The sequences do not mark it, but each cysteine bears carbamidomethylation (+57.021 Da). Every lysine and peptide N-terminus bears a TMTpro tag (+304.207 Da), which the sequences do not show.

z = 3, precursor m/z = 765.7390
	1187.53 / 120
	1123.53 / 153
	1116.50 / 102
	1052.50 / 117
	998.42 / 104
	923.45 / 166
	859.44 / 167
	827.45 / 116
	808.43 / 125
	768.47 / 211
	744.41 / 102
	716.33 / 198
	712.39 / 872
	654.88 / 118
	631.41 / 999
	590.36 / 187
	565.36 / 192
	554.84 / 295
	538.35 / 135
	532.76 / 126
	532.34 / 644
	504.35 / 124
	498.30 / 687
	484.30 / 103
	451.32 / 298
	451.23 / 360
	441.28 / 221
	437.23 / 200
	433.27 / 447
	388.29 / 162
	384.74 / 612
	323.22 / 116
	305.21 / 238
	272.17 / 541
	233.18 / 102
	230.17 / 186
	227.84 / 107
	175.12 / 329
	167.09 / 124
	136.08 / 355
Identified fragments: y1+ at 451.32 | y2+ at 565.36 | y3+ at 712.39 | y6+ at 1116.50 | y7+ at 1187.53 | b1+ at 433.27 | b2+ at 532.34 | b3+ at 631.41 | b4+ at 768.47 | b4++ at 384.74 | b5++ at 441.28 | b6++ at 498.30 | b7++ at 554.84 | b8++ at 590.36 | b9++ at 654.88 | y4-CH4SO+ at 808.43 | y6-CH4SO+ at 1052.50 | y7-CH4SO+ at 1123.53 | y13-NH3++ at 923.45 | a2+ at 504.35 | precursor-CH4SO+++ at 744.41 | cleaved tag at 305.21
Leading candidate: QVVHLNLAEDCM[Oxidation]NK
Confidence: confident
Chemical formula: C85[13C]14H165N23[15N]4O30S2
Calculated monoisotopic mass: 2294.2008 Da
Mass error: -2.5 ppm
Intensity explained: 67%
Bond coverage: 12 of 13
Protein match: Syntaxin-binding protein 3 (STXBP3, O00186)
Species: Homo sapiens
Measured neutral mass: 2294.195 Da
Residues the ladder does not order: D10-C11

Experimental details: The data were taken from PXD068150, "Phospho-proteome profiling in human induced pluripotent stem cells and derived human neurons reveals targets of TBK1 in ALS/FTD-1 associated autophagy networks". Taxonomy: Homo sapiens. Experimental condition: method: TMTpro 18-plex, Orbitrap HCD MS2. The proteins had been digested by trypsin. Dissociation method: HCD.